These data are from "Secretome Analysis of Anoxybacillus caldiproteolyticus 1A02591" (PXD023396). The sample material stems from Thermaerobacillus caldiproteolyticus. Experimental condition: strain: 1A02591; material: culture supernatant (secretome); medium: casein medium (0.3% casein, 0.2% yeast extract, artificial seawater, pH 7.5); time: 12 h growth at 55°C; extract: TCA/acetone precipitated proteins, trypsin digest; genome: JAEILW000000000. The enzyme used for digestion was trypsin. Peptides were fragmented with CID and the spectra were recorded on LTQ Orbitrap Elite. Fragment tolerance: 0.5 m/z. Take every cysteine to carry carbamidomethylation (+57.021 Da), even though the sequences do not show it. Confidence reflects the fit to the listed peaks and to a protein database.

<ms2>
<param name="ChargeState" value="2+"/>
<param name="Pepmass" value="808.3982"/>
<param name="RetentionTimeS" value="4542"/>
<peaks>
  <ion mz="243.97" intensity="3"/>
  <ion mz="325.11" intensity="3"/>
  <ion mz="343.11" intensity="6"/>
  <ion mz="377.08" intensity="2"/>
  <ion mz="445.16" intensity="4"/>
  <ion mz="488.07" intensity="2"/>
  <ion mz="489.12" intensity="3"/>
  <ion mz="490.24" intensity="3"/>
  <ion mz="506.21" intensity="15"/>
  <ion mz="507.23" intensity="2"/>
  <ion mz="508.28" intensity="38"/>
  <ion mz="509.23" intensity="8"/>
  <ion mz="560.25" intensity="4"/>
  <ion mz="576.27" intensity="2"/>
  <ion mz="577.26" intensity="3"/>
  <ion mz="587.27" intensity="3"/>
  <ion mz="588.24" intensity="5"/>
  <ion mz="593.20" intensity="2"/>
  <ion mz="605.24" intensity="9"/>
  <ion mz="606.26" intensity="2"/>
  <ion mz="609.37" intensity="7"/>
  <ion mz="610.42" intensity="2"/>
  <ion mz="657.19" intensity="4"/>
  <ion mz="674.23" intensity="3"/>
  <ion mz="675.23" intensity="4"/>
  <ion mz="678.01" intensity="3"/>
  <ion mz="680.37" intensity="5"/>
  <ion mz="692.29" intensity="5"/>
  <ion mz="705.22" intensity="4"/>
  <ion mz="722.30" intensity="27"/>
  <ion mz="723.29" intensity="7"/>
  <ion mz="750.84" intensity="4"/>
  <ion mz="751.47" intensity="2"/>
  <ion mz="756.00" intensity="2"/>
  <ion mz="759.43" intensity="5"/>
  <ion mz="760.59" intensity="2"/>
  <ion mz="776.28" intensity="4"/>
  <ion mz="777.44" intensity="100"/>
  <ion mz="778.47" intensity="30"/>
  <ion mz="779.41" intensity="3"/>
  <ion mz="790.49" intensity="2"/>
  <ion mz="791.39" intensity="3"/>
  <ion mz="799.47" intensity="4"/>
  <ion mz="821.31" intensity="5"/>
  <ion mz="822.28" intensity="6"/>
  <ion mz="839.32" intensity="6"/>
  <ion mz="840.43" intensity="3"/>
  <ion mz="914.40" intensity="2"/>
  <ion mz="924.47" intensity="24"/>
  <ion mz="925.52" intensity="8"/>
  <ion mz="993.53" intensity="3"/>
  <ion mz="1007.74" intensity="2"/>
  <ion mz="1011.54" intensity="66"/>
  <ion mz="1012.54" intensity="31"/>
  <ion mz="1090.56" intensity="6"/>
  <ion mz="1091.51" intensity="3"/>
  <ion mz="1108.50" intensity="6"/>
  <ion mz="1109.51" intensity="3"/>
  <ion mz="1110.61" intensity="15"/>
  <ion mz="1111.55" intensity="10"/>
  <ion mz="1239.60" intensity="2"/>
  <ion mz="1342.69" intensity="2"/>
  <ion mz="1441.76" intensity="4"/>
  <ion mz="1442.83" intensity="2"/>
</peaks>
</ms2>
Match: DFNEVSFPATPHVR
Chance of being right: 99%
Not ruled out: none found
Modifications: none; Chemical formula: C73H106N20O22; Calculated mass: 1614.7791 Da; Mass error: +1.7 ppm; Bonds covered: 11 of 13; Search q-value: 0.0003; From protein: Imidazolonepropionase-like amidohydrolase (HNR31_002937, A0A7V9Z8T0); Residues: 79-92; Species: Thermaerobacillus caldiproteolyticus
What each peak is: 508.28 y4 | 609.37 y5 +T | 680.37 y6 +A | 777.44 y7 +P | 924.47 y8 +F | 1011.54 y9 +S | 1110.61 y10 +V | 1239.60 y11 +E | 750.84 y13(2+) +FN | 377.08 b3 +DFN | 506.21 b4 +E | 605.24 b5 +V | 692.29 b6 +S | 839.32 b7 +F | 1108.50 b10 +PAT | 1342.69 b12 +PH | 1441.76 b13 +V | 490.24 y4-H2O | 759.43 y7-H2O | 993.53 y9-H2O | 489.12 b4-NH3 | 587.27 b5-H2O | 588.24 b5-NH3 | 674.23 b6-H2O | 675.23 b6-NH3 | 821.31 b7-H2O | 822.28 b7-NH3 | 1090.56 b10-H2O | 577.26 a5 | 799.47 precursor-H2O(2+) | 507.23 b4 13C | 509.23 y4 13C | 606.26 b5 13C | 610.42 y5 13C | 760.59 y7-H2O 13C | 778.47 y7 13C | 840.43 b7 13C | 925.52 y8 13C | 1012.54 y9 13C | 1109.51 b10 13C | 1111.55 y10 13C | 1442.83 b13 13C